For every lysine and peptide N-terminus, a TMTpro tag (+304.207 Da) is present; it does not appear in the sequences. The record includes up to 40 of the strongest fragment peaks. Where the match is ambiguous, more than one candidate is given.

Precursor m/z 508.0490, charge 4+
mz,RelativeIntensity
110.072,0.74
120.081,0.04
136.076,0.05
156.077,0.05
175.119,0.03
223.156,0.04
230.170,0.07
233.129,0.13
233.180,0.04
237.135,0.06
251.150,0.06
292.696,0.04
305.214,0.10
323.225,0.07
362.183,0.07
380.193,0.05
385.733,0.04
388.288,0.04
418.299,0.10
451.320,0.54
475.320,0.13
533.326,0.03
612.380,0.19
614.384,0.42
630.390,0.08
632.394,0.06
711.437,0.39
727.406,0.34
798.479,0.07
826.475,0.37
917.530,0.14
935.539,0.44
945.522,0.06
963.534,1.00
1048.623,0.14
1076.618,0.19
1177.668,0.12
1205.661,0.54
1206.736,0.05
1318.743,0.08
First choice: IGHN(deam)VHLELPYK - 0.99
Mods: deamidation on N4 | Monoisotopic mass: 2028.1653 Da | Matched intensity: 87% | Cleavages seen: 11 of 11 | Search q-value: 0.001 | Source protein: Titin (TTN, Q8WZ42) | Protein positions: 28504-28515 | Order not shown by the fragments: none
Ion assignments: imm H = 110.072 | imm Y = 136.076 | int HL-28 = 223.156 | int VH = 237.135 | int HL = 251.150 | tag ion = 305.214 | int HLE-18 = 362.183 | int HLE = 380.193 | b1 = 418.299 | y1 = 451.320 | b2 = 475.320 | b3 = 612.380 | y2 = 614.384 | y3 = 711.437 | b4 = 727.406 | a5 = 798.479 | b5 = 826.475 | a6 = 935.539 | b6-18 = 945.522 | b6 = 963.534 | a7 = 1048.623 | b7 = 1076.618 | a8 = 1177.668 | b8 = 1205.661 | b9 = 1318.743

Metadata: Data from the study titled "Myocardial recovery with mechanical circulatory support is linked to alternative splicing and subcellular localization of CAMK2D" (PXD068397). Taxonomy: Homo sapiens. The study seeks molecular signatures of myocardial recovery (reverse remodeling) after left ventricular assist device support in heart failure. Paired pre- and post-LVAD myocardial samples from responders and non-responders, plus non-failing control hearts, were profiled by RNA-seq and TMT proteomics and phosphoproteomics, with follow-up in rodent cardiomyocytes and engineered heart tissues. Proteins were cut into peptides with trypsin. Instrument of acquisition: Q Exactive HF-X. Peaks come from MaxQuant's processed lists, in which most multiply charged fragments are given as 1+.